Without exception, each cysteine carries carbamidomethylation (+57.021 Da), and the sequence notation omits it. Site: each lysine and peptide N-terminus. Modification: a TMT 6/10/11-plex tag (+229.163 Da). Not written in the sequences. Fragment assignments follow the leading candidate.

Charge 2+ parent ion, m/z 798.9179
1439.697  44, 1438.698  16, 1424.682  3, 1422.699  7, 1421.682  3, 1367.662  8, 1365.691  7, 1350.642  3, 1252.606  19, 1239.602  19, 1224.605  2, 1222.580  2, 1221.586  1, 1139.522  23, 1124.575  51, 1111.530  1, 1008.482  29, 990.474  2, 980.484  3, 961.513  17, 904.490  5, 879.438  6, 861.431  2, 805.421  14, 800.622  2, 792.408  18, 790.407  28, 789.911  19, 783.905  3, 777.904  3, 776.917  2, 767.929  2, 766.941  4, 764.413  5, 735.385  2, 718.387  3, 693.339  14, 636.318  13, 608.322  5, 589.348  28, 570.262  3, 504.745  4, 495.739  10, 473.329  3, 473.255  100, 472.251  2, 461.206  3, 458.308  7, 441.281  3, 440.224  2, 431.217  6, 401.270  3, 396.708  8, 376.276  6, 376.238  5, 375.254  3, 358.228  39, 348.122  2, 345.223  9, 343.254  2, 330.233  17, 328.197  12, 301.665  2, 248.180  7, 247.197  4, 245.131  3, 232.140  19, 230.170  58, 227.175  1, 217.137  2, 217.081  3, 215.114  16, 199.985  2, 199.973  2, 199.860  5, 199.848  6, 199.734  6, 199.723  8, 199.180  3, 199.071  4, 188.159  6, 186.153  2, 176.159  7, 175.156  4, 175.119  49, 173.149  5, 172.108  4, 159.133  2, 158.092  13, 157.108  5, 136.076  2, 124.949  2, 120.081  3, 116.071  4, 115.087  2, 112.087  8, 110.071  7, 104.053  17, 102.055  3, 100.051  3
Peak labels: 102.055 (imm(E)); 104.053 (imm(M)); 112.087 (imm(R-NH3)); 136.076 (imm(Y)); 157.108 (y1-H2O); 158.092 (y1-NH3); 175.119 (y1); 199.071 (internal SE-H2O); 199.180 (internal LI-CO); 215.114 (y2-NH3); 217.081 (internal SE); 217.137 (internal ML-CO); 227.175 (internal LI); 230.170 (cleaved tag); 232.140 (y2); 245.131 (internal ML); 328.197 (y3-NH3); 330.233 (a1); 345.223 (y3); 348.122 (internal SEM); 358.228 (b1); 441.281 (y4-NH3); 458.308 (y4); 461.206 (internal SEML); 472.251 (y9-H2O++); 473.255 (b2); 589.348 (y5); 608.322 (a3); 636.318 (b3); 693.339 (b4); 718.387 (y6); 764.413 (a5); 789.911 (parent-H2O++); 790.407 (parent-NH3++); 792.408 (b5); 805.421 (y7); 861.431 (b6-H2O); 879.438 (b6); 904.490 (y8); 961.513 (y9); 980.484 (a7); 990.474 (b7-H2O); 1008.482 (b7); 1111.530 (a8); 1124.575 (y10); 1139.522 (b8); 1221.586 (y11-H2O); 1222.580 (y11-NH3); 1224.605 (a9); 1239.602 (y11); 1252.606 (b9); 1365.691 (b10); 1422.699 (b11)
ID: QN(+0.98)YGVSEMLIGR 99%
Molecular formula: C66[13C]4H114N17[15N]O22S
Share of listed intensity explained: 76%
Bond coverage: 11 of 11
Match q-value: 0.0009
Precursor neutral mass: 1595.821 Da
Residues whose order the peaks leave open: none

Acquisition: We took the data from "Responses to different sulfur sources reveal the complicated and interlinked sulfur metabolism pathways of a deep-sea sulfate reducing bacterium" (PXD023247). Organism of origin: Oceanidesulfovibrio marinus. Recorded for this sample: run type: fraction series; strain: CS1; material: cells. The digest was prepared with trypsin. Instrument: Q Exactive Plus, HCD.